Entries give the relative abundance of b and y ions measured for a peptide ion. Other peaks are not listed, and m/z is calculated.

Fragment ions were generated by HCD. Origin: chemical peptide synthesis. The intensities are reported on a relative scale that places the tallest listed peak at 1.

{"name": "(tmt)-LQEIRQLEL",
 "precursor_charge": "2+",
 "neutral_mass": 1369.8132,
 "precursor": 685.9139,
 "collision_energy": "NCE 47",
 "masses": [132.102,261.145,343.254,435.274,471.313,499.303,502.287,555.845,600.355,658.388,713.440,771.472,869.541,900.515,1028.573],
 "heights": [0.08,0.03,0.53,0.20,0.61,0.06,0.01,0.01,1.00,0.22,0.21,0.16,0.06,0.03,0.08],
 "label": ["y1","y2","b1","b5^2+","b2","b6^2+","y4","b7^2+","b3","y5","b4","y6","b5","y7","y8"]}

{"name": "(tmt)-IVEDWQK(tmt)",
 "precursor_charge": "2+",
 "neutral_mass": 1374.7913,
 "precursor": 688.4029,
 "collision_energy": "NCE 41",
 "masses": [343.254,376.276,442.323,504.334,571.365,686.392,690.414,805.441,872.472,934.483,1000.530,1033.552],
 "heights": [0.81,0.56,0.31,0.29,0.23,1.00,0.57,0.18,0.14,0.20,0.10,0.27],
 "label": ["b1","y1","b2","y2","b3","b4","y3","y4","b5","y5","b6","y6"]}

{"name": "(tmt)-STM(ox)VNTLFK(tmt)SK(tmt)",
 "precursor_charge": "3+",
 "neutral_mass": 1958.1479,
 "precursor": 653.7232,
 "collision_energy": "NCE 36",
 "masses": [317.202,376.276,410.786,418.250,463.308,484.321,540.863,591.387,648.408,697.942,820.566,967.634],
 "heights": [0.50,0.75,0.25,0.25,1.00,0.50,0.50,0.25,0.75,0.50,0.50,0.75],
 "label": ["b1","y1","y3^2+","b2","y2","y4^2+","y5^2+","y6^2+","y7^2+","y8^2+","y3","y4"]}

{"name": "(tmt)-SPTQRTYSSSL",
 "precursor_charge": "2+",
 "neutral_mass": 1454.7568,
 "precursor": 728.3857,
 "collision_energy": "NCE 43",
 "masses": [132.102,219.134,306.166,317.202,393.198,400.235,414.255,450.759,515.303,575.806,619.322,643.361,662.838,813.410,941.469,1042.516,1139.569],
 "heights": [0.18,0.36,0.05,1.00,0.02,0.21,0.02,0.06,0.46,0.07,0.06,0.36,0.12,0.05,0.06,0.05,0.47],
 "label": ["y1","y2","y3","b1","y4","b5^2+","b2","b6^2+","b3","b8^2+","b9^2+","b4","b10^2+","y7","y8","y9","y10"]}

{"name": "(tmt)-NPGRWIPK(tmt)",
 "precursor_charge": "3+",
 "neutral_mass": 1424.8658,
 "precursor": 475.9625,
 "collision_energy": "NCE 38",
 "masses": [237.168,327.698,344.213,376.276,420.738,473.328,477.280,498.287,525.806,541.837,586.413,772.492,953.552],
 "heights": [0.13,0.38,0.35,0.19,0.08,1.00,0.06,0.08,0.01,0.17,0.05,0.03,0.01],
 "label": ["y2^2+","b4^2+","b1","y1","b5^2+","y2","b6^2+","b3","b7^2+","y7^2+","y3","y4","b6"]}

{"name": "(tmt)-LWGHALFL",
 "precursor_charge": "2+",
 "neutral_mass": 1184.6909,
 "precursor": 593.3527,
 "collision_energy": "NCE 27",
 "masses": [279.170,343.254,362.211,392.254,397.729,454.271,463.292,527.805,529.334,586.355,723.414,794.451,907.535],
 "heights": [0.12,0.01,0.28,0.02,1.00,0.99,0.01,0.48,0.01,0.02,0.07,0.10,0.07],
 "label": ["y2","b1","b4^2+","y3","b5^2+","b6^2+","y4","b7^2+","b2","b3","b4","b5","b6"]}

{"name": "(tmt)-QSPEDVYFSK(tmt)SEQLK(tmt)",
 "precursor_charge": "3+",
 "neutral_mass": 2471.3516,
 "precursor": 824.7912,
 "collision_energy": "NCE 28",
 "masses": [120.081,358.229,376.276,445.261,489.360,595.879,617.418,639.395,671.356,712.929,746.461,786.383,794.461,820.440,833.493,843.995,863.956,885.452,901.509,928.478,992.507,1014.556,1048.515,1049.049,1058.072],
 "heights": [0.04,0.70,0.42,0.55,0.18,0.13,0.22,0.22,0.10,0.24,0.10,0.81,0.19,0.31,0.31,1.00,0.12,0.16,0.15,0.19,0.15,0.51,0.09,0.15,0.48],
 "label": ["immonium F","b1","y1","b2","y2","y6^2+","y3","y7^2+","b4","y8^2+","y4","b5","y9^2+","b10^2+","y5","y10^2+","b11^2+","b6","y11^2+","b12^2+","b13^2+","y13^2+","b7","b14^2+","y14^2+"]}

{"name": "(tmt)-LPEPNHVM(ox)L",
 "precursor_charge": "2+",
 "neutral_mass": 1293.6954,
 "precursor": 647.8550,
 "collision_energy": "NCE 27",
 "masses": [279.137,343.254,378.206,459.256,508.790,515.265,569.350,582.308,726.360,780.445,917.504,952.456,1016.573],
 "heights": [0.23,0.32,0.15,1.00,0.99,0.08,0.22,0.80,0.11,0.17,0.15,0.13,0.10],
 "label": ["y2","b1","y3","b6^2+","b7^2+","y4","b3","b8^2+","y6","b5","b6","y8","b7"]}

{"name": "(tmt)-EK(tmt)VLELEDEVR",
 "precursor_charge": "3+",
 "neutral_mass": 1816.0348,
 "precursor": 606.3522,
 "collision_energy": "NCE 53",
 "masses": [175.119,274.187,358.739,359.213,403.230,408.273,464.815,518.257,529.337,585.879,647.299,707.913,716.471,760.384,815.539,889.426,1002.510,1057.666,1101.579],
 "heights": [1.00,0.82,0.20,0.32,0.37,0.28,0.24,0.10,0.33,0.03,0.03,0.02,0.05,0.08,0.02,0.03,0.03,0.02,0.02],
 "label": ["y1","y2","b2^2+","b1","y3","b3^2+","b4^2+","y4","b5^2+","b6^2+","y5","b8^2+","b2","y6","b3","y7","y8","b5","y9"]}